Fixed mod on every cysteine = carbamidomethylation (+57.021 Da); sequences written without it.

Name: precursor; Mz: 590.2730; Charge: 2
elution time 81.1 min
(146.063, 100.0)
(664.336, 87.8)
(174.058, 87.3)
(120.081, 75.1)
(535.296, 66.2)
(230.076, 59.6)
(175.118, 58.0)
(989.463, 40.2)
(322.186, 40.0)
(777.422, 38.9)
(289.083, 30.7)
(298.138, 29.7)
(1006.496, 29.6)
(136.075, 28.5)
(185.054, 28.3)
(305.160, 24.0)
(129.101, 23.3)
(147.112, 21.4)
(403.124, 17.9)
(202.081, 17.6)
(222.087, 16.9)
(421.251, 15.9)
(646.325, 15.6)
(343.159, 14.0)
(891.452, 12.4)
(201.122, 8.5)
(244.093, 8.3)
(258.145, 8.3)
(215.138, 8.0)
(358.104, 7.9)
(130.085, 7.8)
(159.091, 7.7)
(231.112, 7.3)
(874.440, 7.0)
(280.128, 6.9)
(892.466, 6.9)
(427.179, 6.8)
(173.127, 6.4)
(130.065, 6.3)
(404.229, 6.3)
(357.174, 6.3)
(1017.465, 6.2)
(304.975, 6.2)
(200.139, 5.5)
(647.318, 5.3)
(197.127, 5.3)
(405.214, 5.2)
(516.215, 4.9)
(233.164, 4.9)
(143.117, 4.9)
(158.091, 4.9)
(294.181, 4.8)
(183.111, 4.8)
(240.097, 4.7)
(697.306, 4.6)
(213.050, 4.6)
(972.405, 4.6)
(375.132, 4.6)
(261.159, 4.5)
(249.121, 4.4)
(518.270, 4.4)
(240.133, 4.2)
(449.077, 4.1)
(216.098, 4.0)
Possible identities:
#1 (ac)-MDNLENVFR | 99%
Precursor mass error: -6.4 ppm
Species: Mus musculus
Stretches of unproven order: none
What each peak is: 120.081 (imm F), 146.063 (a1), 158.091 (y1-NH3), 174.058 (b1), 175.118 (y1), 202.081 (internal-DN-CO), 216.098 (internal-EN-CO), 230.076 (internal-DN), 244.093 (internal-EN), 289.083 (b2), 305.160 (y2-NH3), 322.186 (y2), 343.159 (internal-DNL), 357.174 (internal-NLE), 375.132 (a3), 403.124 (b3), 404.229 (y3-NH3), 421.251 (y3), 516.215 (b4), 518.270 (y4-NH3), 535.296 (y4), 646.325 (y5-H2O), 647.318 (y5-NH3), 664.336 (y5), 777.422 (y6), 874.440 (y7-NH3), 891.452 (y7), 989.463 (y8-NH3), 1006.496 (y8)

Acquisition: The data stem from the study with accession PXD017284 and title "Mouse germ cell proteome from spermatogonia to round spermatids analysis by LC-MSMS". Taxon: Mus musculus. Experimental condition: material: male germ cells; fraction: fraction 2. Cleaved with trypsin. Spectra were acquired by HCD fragmentation; the instrument was Q Exactive HF.